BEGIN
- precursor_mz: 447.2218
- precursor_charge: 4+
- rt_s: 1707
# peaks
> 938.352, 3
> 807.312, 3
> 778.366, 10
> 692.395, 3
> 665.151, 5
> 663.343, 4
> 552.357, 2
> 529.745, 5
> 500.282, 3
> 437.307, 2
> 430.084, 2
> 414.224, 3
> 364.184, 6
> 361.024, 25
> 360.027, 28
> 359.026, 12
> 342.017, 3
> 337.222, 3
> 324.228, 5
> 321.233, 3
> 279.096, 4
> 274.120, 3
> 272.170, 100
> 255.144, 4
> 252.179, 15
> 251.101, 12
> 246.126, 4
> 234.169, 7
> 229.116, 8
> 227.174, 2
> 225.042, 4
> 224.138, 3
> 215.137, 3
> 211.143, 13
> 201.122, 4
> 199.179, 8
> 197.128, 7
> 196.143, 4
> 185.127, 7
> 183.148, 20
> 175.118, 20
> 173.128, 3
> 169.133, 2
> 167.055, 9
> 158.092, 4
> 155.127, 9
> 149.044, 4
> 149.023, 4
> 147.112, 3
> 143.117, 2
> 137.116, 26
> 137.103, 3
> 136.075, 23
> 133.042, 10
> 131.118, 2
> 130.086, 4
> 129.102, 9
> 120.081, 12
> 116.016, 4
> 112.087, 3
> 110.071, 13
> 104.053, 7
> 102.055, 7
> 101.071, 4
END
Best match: IPIIC[Carbamidomethyl]MC[Carbamidomethyl]NDR[Label:13C(6)15N(4)]NHPK[Label:13C(6)15N(2)] [likely]
Measured neutral mass: 1784.858 Da
Ions assigned: 104.053 immonium M, 110.071 immonium H, 133.042 immonium C(cam), 137.116 y1-H2O, 155.127 y1, 183.148 a2, 211.143 b2, 234.169 y2-H2O, 252.179 y2, 324.228 b3, 437.307 b4, 529.745 y8++

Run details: Sample: Homo sapiens. Sample details: strain: HEK293T; material: nuclear extract pull-down; extract: mononucleosome pull-down, in-gel digest; bait: H2AK119ub1 mononucleosome and unmodified H2A mononucleosome mixed. The protein sample was treated with trypsin for digestion. Spectra from Q Exactive, fragmentation method HCD.